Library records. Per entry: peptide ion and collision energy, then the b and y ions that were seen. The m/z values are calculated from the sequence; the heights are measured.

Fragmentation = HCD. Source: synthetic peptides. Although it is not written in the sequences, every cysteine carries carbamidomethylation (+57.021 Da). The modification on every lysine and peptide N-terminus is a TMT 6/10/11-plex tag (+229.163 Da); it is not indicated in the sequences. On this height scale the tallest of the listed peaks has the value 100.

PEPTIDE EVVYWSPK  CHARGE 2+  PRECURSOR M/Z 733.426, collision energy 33
359.213 [55] [b(1)]
376.276 [19] [y(1)]
458.281 [56] [b(2)]
473.328 [100] [y(2)]
557.350 [59] [b(3)]
560.361 [49] [y(3)]
720.413 [47] [b(4)]
746.440 [27] [y(4)]
906.492 [15] [b(5)]
909.503 [23] [y(5)]
993.524 [15] [b(6)]
1008.572 [11] [y(6)]
1107.640 [5] [y(7)]

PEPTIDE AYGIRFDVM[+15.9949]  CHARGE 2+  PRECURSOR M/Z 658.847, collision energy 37
166.053 [9] [y(1)]
265.122 [3] [y(2)]
301.207 [9] [b(1)]
380.149 [10] [y(3)]
395.742 [14] [b(5)++]
464.271 [6] [b(2)]
521.292 [16] [b(3)]
526.790 [100] [b(7)++]
576.324 [12] [b(8)++]
634.376 [15] [b(4)]
1052.573 [5] [b(7)]

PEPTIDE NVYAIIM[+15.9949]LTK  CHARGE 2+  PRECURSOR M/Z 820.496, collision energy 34
344.213 [74] [b(1)]
376.276 [46] [y(1)]
443.282 [70] [b(2)]
477.323 [37] [y(2)]
590.407 [29] [y(3)]
606.345 [61] [b(3)]
677.382 [100] [b(4)]
737.443 [8] [y(4)]
790.466 [81] [b(5)]
850.527 [9] [y(5)]
903.550 [44] [b(6)]
963.611 [5] [y(6)]
1034.648 [5] [y(7)]
1050.586 [7] [b(7)]
1163.670 [3] [b(8)]
1197.711 [6] [y(8)]
1264.717 [2] [b(9)]
1296.780 [2] [y(9)]